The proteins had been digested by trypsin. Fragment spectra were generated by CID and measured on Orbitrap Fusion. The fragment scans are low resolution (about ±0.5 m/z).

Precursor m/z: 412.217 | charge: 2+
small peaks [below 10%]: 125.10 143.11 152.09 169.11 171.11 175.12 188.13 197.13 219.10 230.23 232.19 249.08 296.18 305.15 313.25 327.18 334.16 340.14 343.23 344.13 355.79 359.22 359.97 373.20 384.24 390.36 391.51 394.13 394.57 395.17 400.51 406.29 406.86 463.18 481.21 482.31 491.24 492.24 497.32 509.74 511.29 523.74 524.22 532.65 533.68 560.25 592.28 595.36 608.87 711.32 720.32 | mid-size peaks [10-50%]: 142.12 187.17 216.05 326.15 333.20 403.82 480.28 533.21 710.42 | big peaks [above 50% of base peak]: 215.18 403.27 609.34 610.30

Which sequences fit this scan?
LTEFTGR, 99%

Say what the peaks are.
175.12 is y1, 232.19 is y2, 333.20 is y3, 480.28 is y4, 609.34 is y5, 710.42 is y6, 215.18 is b2, 344.13 is b3, 491.24 is b4, 197.13 is b2-H2O, 326.15 is b3-H2O, 187.17 is a2, 403.27 is prec-H2O^2, 481.21 is y4+i, 610.30 is y5+i